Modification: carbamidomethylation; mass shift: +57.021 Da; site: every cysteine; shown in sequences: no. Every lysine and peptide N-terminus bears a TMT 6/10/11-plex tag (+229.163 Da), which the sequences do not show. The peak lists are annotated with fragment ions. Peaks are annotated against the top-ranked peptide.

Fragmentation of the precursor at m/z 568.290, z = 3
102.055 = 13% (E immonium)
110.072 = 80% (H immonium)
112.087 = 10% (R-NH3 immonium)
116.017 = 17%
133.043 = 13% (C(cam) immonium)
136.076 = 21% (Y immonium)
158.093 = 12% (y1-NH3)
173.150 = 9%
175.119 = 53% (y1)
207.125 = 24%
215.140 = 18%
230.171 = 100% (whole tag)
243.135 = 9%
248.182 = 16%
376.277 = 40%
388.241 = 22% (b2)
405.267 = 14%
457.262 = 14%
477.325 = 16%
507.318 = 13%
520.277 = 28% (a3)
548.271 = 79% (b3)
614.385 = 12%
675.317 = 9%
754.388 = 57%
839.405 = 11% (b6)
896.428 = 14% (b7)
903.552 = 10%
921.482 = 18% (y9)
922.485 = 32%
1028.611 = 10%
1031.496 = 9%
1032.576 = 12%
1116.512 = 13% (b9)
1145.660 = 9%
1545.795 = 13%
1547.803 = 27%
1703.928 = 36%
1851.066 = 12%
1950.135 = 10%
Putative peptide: GTCPHGGYGLGLER (confident)
Molecular formula: C70[13C]4H116N21[15N]O22S; Calculated mass: 1701.8460 Da; Matched intensity: 52%; Bonds covered: 7 of 13; Protein's organism: Homo sapiens; Specificity: one end was not made by the enzyme; Order not shown by the fragments: G1-T2, P4-H5, Y8-G9, L10-E13

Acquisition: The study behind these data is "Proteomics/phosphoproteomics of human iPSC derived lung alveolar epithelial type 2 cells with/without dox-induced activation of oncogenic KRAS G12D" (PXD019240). Sample source (organism): Homo sapiens. The protease used was trypsin. The measurements were made on Q Exactive HF-X. Peaks come from MaxQuant's processed lists, in which most multiply charged fragments are given as 1+.